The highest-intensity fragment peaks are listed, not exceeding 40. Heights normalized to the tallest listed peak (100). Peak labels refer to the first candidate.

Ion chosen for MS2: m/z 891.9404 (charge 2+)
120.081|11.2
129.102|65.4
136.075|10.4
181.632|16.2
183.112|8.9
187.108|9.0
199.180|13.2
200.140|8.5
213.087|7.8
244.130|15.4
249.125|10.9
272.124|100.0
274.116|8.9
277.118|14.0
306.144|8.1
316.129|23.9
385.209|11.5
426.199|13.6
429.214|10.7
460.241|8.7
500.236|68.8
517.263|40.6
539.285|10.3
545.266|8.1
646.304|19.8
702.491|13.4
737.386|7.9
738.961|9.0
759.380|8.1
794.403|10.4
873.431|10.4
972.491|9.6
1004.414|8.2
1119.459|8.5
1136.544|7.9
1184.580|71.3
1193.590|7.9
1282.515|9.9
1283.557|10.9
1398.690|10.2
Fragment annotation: 460.241 y4, 517.263 y5 +G, 646.304 y6 +E, 759.380 y7 +I, 873.431 y8 +N, 972.491 y9 +V, 1184.580 y11 +PD, 1398.690 y13 +DV, 272.124 b2 +(cam)-VD, 385.209 b3 +I, 500.236 b4 +D, 129.102 a1, 244.130 a2, 213.087 int(PD), 426.199 int(PDVN), 539.285 int(PDVNI)
Possible sequences:
1. (cam)-VDIDVPDVNIEGPDTK (low)
2. VD(cam)IDVPDVNIEGPDTK (very low)
Too few site-determining ions to place the modification firmly.

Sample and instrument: Sample species: Mus musculus. Experimental condition: material: keratinocytes; genotype: Cre-inducible TurboID-MAP3K1 transgenic. The protein sample was treated with trypsin for digestion. The mass spectrometer used was Orbitrap Eclipse, with HCD as the fragmentation method.